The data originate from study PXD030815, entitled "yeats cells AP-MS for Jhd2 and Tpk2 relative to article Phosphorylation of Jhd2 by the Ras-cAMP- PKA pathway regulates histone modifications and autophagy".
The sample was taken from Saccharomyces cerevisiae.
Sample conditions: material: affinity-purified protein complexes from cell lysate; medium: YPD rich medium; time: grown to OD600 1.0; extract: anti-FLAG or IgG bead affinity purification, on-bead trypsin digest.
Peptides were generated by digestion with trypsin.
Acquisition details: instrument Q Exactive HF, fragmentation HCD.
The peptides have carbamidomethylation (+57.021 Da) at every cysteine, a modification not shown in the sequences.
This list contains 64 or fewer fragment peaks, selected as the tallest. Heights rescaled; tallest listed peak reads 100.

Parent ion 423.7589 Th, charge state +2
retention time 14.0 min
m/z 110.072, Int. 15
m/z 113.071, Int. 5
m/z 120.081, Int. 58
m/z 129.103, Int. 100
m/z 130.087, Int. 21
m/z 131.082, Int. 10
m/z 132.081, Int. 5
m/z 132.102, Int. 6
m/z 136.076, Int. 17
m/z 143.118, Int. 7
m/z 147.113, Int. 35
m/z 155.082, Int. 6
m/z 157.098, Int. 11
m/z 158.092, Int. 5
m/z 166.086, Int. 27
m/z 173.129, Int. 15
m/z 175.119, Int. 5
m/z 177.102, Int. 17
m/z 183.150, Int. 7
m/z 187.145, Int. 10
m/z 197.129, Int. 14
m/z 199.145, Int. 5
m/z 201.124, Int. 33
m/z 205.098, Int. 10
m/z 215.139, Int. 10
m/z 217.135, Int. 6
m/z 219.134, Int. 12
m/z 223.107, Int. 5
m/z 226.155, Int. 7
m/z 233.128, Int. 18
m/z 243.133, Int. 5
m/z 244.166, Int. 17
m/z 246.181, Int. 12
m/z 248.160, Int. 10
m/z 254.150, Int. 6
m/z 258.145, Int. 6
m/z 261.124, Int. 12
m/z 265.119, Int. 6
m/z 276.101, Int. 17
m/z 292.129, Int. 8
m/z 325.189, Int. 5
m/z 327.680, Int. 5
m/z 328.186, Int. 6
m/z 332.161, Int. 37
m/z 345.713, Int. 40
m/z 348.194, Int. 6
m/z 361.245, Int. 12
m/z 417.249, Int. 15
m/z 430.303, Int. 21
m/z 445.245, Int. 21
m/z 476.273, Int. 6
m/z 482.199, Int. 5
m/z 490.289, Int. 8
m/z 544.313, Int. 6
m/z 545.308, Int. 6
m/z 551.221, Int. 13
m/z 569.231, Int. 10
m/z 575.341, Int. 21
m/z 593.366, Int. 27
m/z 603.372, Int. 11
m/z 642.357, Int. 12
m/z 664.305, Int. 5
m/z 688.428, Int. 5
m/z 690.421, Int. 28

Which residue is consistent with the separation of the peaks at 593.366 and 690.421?
Gap of 97.055 observed, consistent with residue mass 97.053 for proline (P).

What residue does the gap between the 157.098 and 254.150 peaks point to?
They sit 97.052 apart, and that matches proline (P) (residue mass 97.053).

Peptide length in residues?
The peptide is 8 residues long.

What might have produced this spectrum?
GVPYAIVK [0.98]

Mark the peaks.
y1 +K = 147.113; y2 +V = 246.181; y4 +AI = 430.303; y5 +Y = 593.366; y6 +P = 690.421; y6^2 = 345.713; b2 +GV = 157.098; b3 +P = 254.150; y1-NH3 = 130.087; a2 = 129.103; a3 = 226.155; internal-PYA = 332.161; internal-YAI = 348.194; internal-PYAI = 445.245; internal-PYAIV = 544.313; immonium Y = 136.076

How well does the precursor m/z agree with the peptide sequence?
The calculated value is m/z 423.7578, and the resulting error is +2.5 ppm.